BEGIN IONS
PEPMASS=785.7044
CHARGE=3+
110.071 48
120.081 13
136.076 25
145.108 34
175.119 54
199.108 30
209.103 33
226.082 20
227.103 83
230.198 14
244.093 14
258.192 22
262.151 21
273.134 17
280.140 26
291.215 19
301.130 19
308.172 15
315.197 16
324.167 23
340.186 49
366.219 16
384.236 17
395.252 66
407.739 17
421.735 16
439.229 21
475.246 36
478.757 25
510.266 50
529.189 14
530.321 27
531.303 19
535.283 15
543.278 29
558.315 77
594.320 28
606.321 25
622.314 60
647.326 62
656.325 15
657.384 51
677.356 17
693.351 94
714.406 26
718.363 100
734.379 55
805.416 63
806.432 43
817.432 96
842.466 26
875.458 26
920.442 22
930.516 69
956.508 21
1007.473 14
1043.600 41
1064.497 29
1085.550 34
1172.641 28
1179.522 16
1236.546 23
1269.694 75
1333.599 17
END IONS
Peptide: [+144.1021]-IGC[+57.0215]FALSEPGN[+0.9840]GSDAGAASTTAR, 0.98
Molecular formula: C94[13C]3H155N28[15N]O37S; Precursor mass error: -0.7 ppm; Bonds covered: 17 of 22; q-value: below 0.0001; Species: Mus musculus; Residues the ladder does not order: G2-C3, S7-E8, S19-A22
Annotation: y1+ 175.119 | y5+ 535.283 | y6+ 606.321 | y7+ 677.356 | y8+ 734.379 | y9+ 805.416 | y10+ 920.442 | y11+ 1007.473 | y12+ 1064.497 | y13+ 1179.522 | y14+ 1236.546 | y15+ 1333.599 | b1+ 258.192 | b3+ 475.246 | b4+ 622.314 | b5+ 693.351 | b6+ 806.432 | b7-H2O+ 875.458 | a1+ 230.198 | a4+ 594.320 | int DAG 244.093 | int PGN[+0.9840]GSD 529.189 | F immonium 120.081 | cleaved tag 145.108

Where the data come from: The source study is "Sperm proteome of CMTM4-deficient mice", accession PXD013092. The sample was taken from Mus musculus. Sample details: material: sperm; itraq mix: Cmtm4 knockout and wild type. Proteins were subjected to digestion with trypsin. The instrument used was Q Exactive.